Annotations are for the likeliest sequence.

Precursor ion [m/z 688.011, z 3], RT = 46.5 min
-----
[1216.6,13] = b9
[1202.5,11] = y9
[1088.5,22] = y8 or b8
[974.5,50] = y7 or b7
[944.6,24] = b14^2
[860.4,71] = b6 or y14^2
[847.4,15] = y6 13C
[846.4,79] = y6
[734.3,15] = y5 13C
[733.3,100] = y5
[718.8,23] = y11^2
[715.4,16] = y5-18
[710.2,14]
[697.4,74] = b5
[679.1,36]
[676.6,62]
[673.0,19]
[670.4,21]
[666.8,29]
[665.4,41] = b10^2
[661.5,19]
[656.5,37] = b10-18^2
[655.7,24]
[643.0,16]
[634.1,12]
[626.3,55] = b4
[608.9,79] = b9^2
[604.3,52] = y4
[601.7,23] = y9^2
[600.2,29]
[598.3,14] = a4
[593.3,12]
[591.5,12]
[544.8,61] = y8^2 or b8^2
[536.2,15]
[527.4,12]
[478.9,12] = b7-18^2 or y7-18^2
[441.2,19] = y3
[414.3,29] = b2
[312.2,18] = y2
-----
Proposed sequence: [TMT6plex]-LAPDAYNNQIEYEHR
Est. probability: 99%
Chemical formula: C88[13C]4H137N24[15N]O29 | Monoisotopic mass: 2061.0119 Da | Share of listed intensity explained: 74% | Backbone bonds with an ion: 10 of 14 | Protein: Methylcytosine dioxygenase TET2 (TET2, Q6N021) | Stretches of unproven order: L1-A2, P3-D4, N7-Q9

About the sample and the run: Source species: Homo sapiens. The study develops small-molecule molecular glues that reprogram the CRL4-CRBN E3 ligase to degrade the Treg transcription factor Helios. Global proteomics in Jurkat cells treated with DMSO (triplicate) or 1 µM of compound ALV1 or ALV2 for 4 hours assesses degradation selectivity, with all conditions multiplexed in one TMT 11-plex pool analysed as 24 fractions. Conditions of this sample: run type: fraction series; strain: Jurkat; material: cells; health: T-cell acute lymphoblastic leukemia cell line; time: 4 hours; tmt channels: vehicle (DMSO) x3, ALV1 1 µM, ALV2 1 µM; fraction: 5. Enzyme used for proteolysis: trypsin. Acquisition: CID on Orbitrap Fusion Lumos. Fragment tolerance: 0.5 m/z.